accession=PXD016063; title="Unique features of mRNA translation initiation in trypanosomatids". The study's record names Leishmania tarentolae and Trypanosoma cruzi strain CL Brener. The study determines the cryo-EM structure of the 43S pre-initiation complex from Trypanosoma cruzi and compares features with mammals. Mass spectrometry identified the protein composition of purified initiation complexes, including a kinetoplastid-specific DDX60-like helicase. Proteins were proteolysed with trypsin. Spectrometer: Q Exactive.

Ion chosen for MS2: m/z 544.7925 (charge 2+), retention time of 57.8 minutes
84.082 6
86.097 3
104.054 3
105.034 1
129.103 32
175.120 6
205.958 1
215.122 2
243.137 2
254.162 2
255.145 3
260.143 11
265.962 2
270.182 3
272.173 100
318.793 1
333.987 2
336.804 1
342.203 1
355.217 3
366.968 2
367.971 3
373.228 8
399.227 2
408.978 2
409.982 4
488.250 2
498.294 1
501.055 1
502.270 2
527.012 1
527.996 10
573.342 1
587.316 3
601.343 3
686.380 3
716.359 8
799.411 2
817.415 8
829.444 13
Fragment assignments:
- y1 +R, 175.120
- y2 +P, 272.173
- y4 +TD, 488.250
- y5 +V, 587.316
- y6 +E, 716.359
- y7 +I, 829.444
- b2 +MK, 260.143
- b3 +I, 373.228
- b4 +E, 502.270
- b5 +V, 601.343
- b7 +TD, 817.415
- y2-H2O, 254.162
- y2-NH3, 255.145
- b3-H2O, 355.217
- b7-H2O, 799.411
- a5, 573.342
- IEV internal, 342.203
- imm. K-NH3, 84.082
- imm. L/I, 86.097
- imm. M, 104.054
What it could be:
1. MKIEVTDPR - confident
Mods: none; Chemical formula: C46H81N13O15S; Theoretical neutral mass: 1087.5696 Da; Precursor error: +0.8 ppm; Intensity explained: 71%; Protein: RRM domain-containing protein (Tc00.1047053508689.20, Q4CUG4); Observed mass: 1087.570 Da; Residues the ladder does not order: M1-K2, T6-D7